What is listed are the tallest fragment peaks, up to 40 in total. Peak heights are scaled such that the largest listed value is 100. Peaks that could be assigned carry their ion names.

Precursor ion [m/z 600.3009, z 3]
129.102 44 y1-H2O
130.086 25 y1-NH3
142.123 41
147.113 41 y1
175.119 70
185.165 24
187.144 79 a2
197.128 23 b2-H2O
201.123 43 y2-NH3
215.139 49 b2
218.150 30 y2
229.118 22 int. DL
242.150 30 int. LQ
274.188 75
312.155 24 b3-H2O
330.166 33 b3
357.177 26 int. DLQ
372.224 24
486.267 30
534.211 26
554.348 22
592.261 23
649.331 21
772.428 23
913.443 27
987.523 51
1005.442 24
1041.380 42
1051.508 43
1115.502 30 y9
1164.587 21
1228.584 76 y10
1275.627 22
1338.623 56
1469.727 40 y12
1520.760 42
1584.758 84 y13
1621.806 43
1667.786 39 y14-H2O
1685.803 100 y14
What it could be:
* ITDLQLNM(+31.99)DKEFTAK [high]
Mods: dioxidation on M8
Elemental formula: C77H127N19O28S
Monoisotopic mass: 1797.8819 Da
Precursor error: -0.6 ppm
Intensity explained: 53%
Source protein: YNCE-like beta-propeller domain-containing protein (NCAV_0415, A0A2K5APS5)
Location: 211-225
Observed mass: 1797.881 Da
Order taken from the database: L4-Q5, N7-T13

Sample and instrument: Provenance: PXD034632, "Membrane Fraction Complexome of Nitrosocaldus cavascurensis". Derived from Candidatus Nitrosocaldus cavascurensis. The protease here was trypsin. The instrument used was Q Exactive HF. Peaks come from MaxQuant's processed lists, in which most multiply charged fragments are given as 1+.